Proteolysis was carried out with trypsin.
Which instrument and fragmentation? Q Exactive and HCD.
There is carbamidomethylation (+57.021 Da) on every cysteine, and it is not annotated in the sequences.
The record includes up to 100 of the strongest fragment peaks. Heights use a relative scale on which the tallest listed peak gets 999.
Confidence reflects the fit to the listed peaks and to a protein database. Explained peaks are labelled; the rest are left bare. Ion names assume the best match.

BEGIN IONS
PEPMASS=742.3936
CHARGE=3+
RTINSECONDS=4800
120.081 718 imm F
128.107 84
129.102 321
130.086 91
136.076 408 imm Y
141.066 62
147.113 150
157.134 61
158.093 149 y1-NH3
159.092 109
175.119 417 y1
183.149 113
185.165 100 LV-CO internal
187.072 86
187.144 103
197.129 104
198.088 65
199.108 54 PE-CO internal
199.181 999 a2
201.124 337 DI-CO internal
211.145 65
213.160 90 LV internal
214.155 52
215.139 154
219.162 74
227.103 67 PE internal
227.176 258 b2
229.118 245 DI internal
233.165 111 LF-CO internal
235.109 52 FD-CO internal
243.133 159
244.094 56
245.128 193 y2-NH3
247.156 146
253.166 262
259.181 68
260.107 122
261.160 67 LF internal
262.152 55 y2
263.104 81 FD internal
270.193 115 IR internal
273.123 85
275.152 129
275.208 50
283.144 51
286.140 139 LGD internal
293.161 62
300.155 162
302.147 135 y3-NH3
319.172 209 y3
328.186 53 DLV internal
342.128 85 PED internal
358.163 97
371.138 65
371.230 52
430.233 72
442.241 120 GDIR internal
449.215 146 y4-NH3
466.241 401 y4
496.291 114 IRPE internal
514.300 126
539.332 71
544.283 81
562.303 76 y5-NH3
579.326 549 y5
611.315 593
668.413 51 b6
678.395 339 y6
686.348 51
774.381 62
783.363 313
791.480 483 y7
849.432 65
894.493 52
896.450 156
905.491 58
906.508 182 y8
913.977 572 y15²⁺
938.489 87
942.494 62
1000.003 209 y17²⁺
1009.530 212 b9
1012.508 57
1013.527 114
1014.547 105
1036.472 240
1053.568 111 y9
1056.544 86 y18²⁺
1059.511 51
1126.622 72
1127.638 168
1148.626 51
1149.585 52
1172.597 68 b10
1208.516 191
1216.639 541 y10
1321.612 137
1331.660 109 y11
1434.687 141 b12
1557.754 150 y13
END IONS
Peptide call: ILGDIRPEDYFDLVLFGSR, secure, 99%
Chemical formula: C103H157N25O30
Matched intensity: 61%
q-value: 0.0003
Order not fixed by the main ion series: G3-D4, I5-R6, P7-E8